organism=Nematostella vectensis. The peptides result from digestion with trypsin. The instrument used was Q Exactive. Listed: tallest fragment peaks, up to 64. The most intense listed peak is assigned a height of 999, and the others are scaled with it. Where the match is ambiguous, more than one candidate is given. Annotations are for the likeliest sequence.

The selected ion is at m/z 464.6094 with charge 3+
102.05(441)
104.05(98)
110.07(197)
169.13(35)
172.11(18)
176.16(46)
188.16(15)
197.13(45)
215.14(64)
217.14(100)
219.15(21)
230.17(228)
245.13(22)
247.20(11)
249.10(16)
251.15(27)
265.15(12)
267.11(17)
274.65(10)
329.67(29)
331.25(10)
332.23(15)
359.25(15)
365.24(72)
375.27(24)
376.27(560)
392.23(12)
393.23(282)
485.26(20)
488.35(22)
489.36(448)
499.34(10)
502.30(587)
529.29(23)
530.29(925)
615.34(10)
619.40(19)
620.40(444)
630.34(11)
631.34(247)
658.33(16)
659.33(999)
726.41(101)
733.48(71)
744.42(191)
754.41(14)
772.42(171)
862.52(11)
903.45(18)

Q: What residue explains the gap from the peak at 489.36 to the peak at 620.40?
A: That is a gap of 131.04, so it matches methionine (M) (residue mass 131.04).

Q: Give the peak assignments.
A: 376.27 (y1) | 489.36 (y2) | 620.40 (y3) | 733.48 (y4) | 862.52 (y5) | 393.23 (b1) | 530.29 (b2) | 659.33 (b3) | 772.42 (b4) | 903.45 (b5) | 359.25 (y1-NH3) | 754.41 (b4-H2O) | 365.24 (a1) | 502.30 (a2) | 631.34 (a3) | 744.42 (a4) | 217.14 (internal-IM-CO) | 245.13 (internal-IM) | 249.10 (internal-HE-H2O) | 267.11 (internal-HE) | 102.05 (imm E) | 104.05 (imm M) | 110.07 (imm H) | 230.17 (intact tag)

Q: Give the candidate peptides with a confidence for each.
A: (+229.16)-YHEIMIK(+229.16) (confidence 0.99)

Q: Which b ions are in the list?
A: b1, b2, b3, b4 and b5.